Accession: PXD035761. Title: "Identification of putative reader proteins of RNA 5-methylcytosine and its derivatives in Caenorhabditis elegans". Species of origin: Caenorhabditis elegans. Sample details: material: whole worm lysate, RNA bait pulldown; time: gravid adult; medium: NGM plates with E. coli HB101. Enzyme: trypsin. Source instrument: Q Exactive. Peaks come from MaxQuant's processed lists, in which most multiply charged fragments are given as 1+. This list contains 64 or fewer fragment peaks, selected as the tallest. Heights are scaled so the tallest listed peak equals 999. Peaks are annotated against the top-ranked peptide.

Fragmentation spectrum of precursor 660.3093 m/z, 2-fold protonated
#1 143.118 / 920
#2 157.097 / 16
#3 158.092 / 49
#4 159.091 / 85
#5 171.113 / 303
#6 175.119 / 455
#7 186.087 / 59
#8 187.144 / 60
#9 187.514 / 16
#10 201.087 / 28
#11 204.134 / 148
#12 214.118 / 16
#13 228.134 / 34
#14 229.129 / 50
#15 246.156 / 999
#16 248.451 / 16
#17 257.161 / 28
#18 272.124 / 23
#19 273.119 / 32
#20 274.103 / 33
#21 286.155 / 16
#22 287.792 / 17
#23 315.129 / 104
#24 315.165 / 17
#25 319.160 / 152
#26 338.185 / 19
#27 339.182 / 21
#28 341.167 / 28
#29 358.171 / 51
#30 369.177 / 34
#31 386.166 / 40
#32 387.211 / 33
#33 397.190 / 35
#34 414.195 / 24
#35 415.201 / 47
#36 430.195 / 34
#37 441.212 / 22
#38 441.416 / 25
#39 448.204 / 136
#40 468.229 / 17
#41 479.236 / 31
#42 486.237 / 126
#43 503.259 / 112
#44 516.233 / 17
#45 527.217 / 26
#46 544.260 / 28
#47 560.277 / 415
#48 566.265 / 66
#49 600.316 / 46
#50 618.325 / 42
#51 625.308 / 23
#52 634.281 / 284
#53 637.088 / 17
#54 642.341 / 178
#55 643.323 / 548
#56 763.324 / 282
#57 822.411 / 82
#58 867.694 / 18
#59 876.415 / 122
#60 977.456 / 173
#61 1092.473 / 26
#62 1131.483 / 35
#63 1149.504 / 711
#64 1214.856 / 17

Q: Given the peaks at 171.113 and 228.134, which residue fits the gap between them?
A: The step is 57.021; glycine (G) has residue mass 57.021 and matches it.

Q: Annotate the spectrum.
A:
- y_2 +GK, 204.134
- y_3 +D, 319.160
- y_4 +E, 448.204
- y_5 +W, 634.281
- y_6 +E, 763.324
- y_7 +I, 876.415
- y_8 +T, 977.456
- y_9 +D, 1092.473
- y_10 +G, 1149.504
- b_2 +AV, 171.113
- b_3 +G, 228.134
- y_4-H2O, 430.195
- y_10-H2O, 1131.483
- a_2, 143.118
- int VG, 157.097
- int VGD, 272.124
- int GDT, 274.103
- immonium W, 159.091

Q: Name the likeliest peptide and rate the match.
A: AVGDTIEWEDGK
Confidence in the match: 99%

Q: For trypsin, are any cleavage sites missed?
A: Count: 0.

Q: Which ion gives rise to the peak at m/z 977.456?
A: The peak at m/z 977.456 comes from y_8, that is, the last 8 residues (TIEWEDGK), charge 1+.

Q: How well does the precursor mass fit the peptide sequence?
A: Theoretical m/z 660.3093; mass error 0.0 ppm.